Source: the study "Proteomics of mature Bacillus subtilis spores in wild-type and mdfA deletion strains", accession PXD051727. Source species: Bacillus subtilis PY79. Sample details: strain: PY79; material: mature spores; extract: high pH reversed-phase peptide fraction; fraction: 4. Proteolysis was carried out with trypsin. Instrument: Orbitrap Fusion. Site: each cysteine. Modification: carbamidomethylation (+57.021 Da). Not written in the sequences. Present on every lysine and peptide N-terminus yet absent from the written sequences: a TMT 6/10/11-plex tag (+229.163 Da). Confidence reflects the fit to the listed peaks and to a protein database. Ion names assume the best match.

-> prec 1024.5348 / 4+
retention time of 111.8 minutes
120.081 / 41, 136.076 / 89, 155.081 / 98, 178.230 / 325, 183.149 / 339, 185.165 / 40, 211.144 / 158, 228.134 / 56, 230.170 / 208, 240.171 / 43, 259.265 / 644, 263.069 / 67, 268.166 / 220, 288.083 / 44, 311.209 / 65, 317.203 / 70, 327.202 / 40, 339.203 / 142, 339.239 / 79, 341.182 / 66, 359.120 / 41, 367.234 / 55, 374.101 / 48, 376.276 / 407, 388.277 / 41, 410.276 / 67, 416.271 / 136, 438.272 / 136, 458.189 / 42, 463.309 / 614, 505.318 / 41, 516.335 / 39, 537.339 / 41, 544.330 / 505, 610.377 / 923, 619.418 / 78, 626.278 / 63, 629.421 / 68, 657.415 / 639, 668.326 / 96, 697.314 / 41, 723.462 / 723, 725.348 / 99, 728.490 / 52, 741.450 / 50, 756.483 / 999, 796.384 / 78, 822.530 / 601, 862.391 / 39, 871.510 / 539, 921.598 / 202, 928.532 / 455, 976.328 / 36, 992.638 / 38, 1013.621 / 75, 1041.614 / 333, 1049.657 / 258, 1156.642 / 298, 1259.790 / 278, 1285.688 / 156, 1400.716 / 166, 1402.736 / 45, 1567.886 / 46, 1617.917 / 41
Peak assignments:
  376.276 y1 +K
  463.309 y2 +S
  610.377 y3 +F
  723.462 y4 +I
  822.530 y5 +V
  921.598 y6 +V
  992.638 y7 +A
  1049.657 y8 +G
  1259.790 y10 +PI
  1617.917 y14
  317.203 b1 +S
  416.271 b2 +V
  544.330 b3 +Q
  657.415 b4 +L
  756.483 b5 +V
  871.510 b6 +N(+0.98)
  928.532 b7 +G
  1041.614 b8 +I
  1156.642 b9 +D
  1285.688 b10 +E
  1400.716 b11 +D
  388.277 a2
  516.335 a3
  629.421 a4
  728.490 a5
  1013.621 a8
  155.081 internal-GP
  183.149 internal-PI-CO
  211.144 internal-PI
  228.134 internal-VQ
  263.069 internal-DM(+15.99)
  268.166 internal-GPI
  288.083 internal-N(+0.98)GD
  327.202 internal-GAVV
  339.203 internal-PIGA
  359.120 internal-AN(+0.98)GD
  367.234 internal-VGPI
  438.272 internal-PIGAV
  537.339 internal-PIGAVV
  120.081 imm F
  136.076 imm Y
  230.170 cleaved tag
Possible identities:
1. SVQLVN(+0.98)GIDEDM(+15.99)NSYTVGPIVAN(+0.98)GDPIGAVVIFSK (0.90)
2. SVQLVN(+0.98)GIDEDM(+15.99)N(+0.98)SYTVGPIVANGDPIGAVVIFSK (0.05)
Mods: deamidation on N6, oxidation on M12 and deamidation on N23
Elemental formula: C176[13C]8H294N40[15N]2O60S
Calculated monoisotopic mass: 4094.1175 Da
Mass error: -1.8 ppm
Share of listed intensity explained: 83%
Backbone bonds with an ion: 21 of 34
From protein: Stage V sporulation protein T (spoVT, P37554)
Position in protein: 119-153
Species: Bacillus subtilis